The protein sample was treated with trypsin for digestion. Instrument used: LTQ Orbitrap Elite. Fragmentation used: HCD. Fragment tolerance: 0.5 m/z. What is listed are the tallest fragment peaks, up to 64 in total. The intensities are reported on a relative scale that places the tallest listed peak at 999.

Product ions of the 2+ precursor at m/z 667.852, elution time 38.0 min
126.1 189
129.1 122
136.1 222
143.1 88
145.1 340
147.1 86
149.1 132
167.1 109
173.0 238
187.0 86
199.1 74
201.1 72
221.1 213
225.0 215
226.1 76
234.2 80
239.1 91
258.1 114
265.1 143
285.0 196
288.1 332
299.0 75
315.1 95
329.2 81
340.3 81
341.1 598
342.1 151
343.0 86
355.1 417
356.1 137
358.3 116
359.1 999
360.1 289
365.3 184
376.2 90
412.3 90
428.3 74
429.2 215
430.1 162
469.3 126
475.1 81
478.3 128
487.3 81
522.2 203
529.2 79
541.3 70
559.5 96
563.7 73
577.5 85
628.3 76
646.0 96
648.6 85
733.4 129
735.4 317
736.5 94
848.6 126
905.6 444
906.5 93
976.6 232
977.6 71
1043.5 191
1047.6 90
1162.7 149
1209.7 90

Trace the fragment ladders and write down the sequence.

Charge 2+ and m/z 667.852 put the neutral mass of the precursor at 1333.689 Da.

y series, reading in from the C-terminus, initial value water plus a proton (19.018):
y1 147.1: +128.1 = K/Q
y2 234.2: +87.1 = S
y3 365.3: +131.1 = M
y4 478.3: +113.0 = L/I
y5 577.5: +99.2 = V
y6 648.6: +71.1 = A
y7 735.4: +86.8 = S
y8 848.6: +113.2 = L/I
y9 905.6: +57.0 = G
y10 976.6: +71.0 = A
y11 1047.6: +71.0 = A
y12 1162.7: +115.1 = D
From the last y ion up to MH+: 172.0 = tentatively A + T, or D + G, order unknown

The b series is read from the N-terminus and starts from a proton (1.007):
b2 173.0: +172.0 = tentatively A + T, or D + G, order unknown
b3 288.1: +115.1 = D
b4 359.1: +71.0 = A
b? 487.3: +128.2 = tentatively K/Q, or A + G, order unknown

What the steps support is <172.0>DAAGLSAVLMS(K/Q); they leave the rest open. Mass does not tell L from I, so L stands for either.

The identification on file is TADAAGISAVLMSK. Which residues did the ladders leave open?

The gap of 172.0 is TA, calculated 172.085.
Its calculated mass is 1333.691 Da, and the precursor gives 1333.689.

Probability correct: 0.99
Explained peaks: [(129.1, "y1-H2O"), (145.1, "a2"), (147.1, "y1"), (173.0, "b2"), (234.2, "y2"), (288.1, "b3"), (341.1, "b4-H2O"), (359.1, "b4"), (360.1, "b4 M+1"), (365.3, "y3"), (412.3, "b5-H2O"), (469.3, "b6-H2O"), (478.3, "y4"), (487.3, "b6"), (559.5, "y5-H2O"), (577.5, "y5"), (648.6, "y6"), (735.4, "y7"), (736.5, "y7 M+1"), (848.6, "y8"), (905.6, "y9"), (906.5, "y9 M+1"), (976.6, "y10"), (977.6, "y10 M+1"), (1047.6, "y11"), (1162.7, "y12")]